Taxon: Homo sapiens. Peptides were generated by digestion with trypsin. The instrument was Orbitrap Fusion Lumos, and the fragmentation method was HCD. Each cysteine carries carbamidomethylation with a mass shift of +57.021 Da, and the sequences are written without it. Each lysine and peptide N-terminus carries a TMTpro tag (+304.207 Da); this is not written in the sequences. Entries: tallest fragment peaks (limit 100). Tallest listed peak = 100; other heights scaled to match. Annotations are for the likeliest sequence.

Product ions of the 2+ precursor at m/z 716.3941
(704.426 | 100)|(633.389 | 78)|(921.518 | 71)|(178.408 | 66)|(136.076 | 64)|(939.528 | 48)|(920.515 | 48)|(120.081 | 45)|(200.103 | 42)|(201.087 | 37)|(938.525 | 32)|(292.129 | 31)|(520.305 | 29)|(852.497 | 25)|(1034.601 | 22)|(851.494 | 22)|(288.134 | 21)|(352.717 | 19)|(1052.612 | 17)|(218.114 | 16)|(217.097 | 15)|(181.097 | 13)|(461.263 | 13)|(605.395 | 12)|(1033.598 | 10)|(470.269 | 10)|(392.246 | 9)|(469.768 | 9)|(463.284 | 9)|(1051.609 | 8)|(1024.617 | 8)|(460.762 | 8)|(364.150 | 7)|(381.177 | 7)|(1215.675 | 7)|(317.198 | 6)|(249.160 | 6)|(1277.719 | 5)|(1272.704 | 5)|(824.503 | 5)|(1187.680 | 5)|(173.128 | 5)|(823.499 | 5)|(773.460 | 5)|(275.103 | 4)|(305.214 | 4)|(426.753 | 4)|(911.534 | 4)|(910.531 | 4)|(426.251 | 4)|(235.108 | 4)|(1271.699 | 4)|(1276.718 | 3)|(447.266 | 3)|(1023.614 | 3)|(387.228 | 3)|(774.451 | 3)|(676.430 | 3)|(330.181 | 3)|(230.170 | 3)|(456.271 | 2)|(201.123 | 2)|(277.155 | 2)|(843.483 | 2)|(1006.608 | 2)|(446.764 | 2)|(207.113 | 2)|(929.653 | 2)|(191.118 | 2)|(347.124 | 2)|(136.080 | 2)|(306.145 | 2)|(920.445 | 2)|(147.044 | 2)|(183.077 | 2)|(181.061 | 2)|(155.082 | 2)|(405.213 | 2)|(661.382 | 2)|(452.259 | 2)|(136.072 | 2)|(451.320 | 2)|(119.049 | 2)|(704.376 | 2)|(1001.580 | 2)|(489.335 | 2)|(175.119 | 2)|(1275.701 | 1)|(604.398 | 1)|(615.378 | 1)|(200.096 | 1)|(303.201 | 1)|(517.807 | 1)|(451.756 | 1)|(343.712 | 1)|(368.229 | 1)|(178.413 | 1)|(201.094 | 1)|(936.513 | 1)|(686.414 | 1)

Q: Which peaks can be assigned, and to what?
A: 218.114 (y2 +QA), 381.177 (y3 +Y), 392.246 (b1 +S), 463.284 (b2 +A), 520.305 (b3 +G), 633.389 (b4 +L), 704.426 (b5 +A), 851.494 (b6 +F), 938.525 (b7 +S), 1051.609 (b8 +L), 200.103 (y2-H2O), 201.087 (y2-NH3), 364.150 (y3-NH3), 615.378 (b4-H2O), 686.414 (b5-H2O), 920.515 (b7-H2O), 1033.598 (b8-H2O), 605.395 (a4), 676.430 (a5), 823.499 (a6), 910.531 (a7), 1023.614 (a8), 173.128 (int(SL-CO)), 201.123 (int(SL)), 207.113 (int(FS-CO)), 217.097 (int(FS-H2O)), 235.108 (int(FS)), 249.160 (int(LY-CO)), 277.155 (int(LY)), 288.134 (int(AFS-H2O)), 292.129 (int(YQ)), 306.145 (int(AFS)), 405.213 (int(LYQ)), 120.081 (immonium F), 136.076 (immonium Y), 305.214 (cleaved tag), 911.534 (a7 isotope)

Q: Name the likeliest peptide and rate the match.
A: SAGLAFSLYQA - very high

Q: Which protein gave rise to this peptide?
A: Serpin H1 (SERPINH1, P50454), residues 47 to 57.

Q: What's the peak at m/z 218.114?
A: The ion y2 gives the peak at m/z 218.114; it corresponds to the last 2 residues (QA), charge 1+.

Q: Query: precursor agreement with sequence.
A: +0.4 ppm, based on a calculated m/z of 716.3938.